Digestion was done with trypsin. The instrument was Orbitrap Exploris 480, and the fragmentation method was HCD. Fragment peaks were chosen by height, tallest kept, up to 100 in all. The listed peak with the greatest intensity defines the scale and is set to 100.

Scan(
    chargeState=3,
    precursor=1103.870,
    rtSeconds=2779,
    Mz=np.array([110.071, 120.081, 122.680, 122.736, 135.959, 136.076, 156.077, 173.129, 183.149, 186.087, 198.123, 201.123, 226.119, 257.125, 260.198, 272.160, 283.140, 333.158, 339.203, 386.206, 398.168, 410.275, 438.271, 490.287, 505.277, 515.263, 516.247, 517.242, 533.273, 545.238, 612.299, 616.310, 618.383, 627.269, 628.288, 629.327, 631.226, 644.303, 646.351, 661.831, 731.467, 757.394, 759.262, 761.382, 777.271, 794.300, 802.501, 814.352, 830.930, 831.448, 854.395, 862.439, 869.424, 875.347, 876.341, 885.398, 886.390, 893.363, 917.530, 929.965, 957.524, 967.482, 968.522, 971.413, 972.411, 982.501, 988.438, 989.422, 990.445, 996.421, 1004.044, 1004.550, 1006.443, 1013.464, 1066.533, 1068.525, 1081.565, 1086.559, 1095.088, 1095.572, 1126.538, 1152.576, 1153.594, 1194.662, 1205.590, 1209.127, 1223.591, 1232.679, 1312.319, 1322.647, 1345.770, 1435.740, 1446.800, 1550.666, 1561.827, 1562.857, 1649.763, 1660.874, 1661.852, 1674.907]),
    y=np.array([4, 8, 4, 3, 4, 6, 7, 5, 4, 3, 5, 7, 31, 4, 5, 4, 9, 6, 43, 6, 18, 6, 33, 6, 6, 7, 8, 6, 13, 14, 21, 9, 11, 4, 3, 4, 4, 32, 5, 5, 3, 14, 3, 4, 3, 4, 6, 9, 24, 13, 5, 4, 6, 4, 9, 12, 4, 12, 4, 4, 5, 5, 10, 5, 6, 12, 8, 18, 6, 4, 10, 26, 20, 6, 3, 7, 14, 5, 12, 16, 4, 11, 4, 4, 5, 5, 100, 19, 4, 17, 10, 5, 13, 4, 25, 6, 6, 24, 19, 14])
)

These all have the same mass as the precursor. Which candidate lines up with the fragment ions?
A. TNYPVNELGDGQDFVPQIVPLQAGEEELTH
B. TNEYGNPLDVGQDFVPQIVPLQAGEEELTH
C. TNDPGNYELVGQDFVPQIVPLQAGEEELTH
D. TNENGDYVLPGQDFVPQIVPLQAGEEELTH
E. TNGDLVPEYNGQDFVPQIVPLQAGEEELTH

D, sequence TNENGDYVLPGQDFVPQIVPLQAGEEELTH. Number of matched b and y ions: 16 for A, 17 for B, 17 for C, 22 for D and 16 for E.

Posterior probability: 0.99
Explained peaks:
m/z 110.071: immonium H
m/z 120.081: immonium F
m/z 136.076: immonium Y
m/z 156.077: y1
m/z 257.125: y2
m/z 283.140: int PGQ
m/z 339.203: int PQI
m/z 398.168: int PGQD
m/z 438.271: int VPQI
m/z 545.238: int PGQDF
m/z 612.299: y11++
m/z 628.288: y5
m/z 631.226: b6
m/z 644.303: int PGQDFV
m/z 661.831: y12++
m/z 777.271: b7-NH3
m/z 794.300: b7
m/z 814.352: y7
m/z 830.930: y15++
m/z 875.347: b8-H2O
m/z 876.341: b8-NH3
m/z 885.398: y8
m/z 893.363: b8
m/z 988.438: b9-H2O
m/z 989.422: b9-NH3
m/z 996.421: y9-NH3
m/z 1006.443: b9
m/z 1013.464: y9
m/z 1066.533: y19-H2O++
m/z 1126.538: y10
m/z 1152.576: y21++
m/z 1205.590: y11-H2O
m/z 1209.127: y22++
m/z 1223.591: y11
m/z 1322.647: y12
m/z 1435.740: y13
m/z 1550.666: b14
m/z 1649.763: b15
m/z 1660.874: y15
Probably co-isolated: SIANFIDTLEVSDAIKTELK, charge 2, m/z 1104.10; its peaks: b2 201.123, y2 260.198, b3 272.160, b4 386.206, y4 490.287, b5 533.273, y5 618.383, y6 731.467, b7 761.382, y7 802.501, y8 917.530, y11 1232.679, y13 1446.800, y14 1561.827, y15 1674.907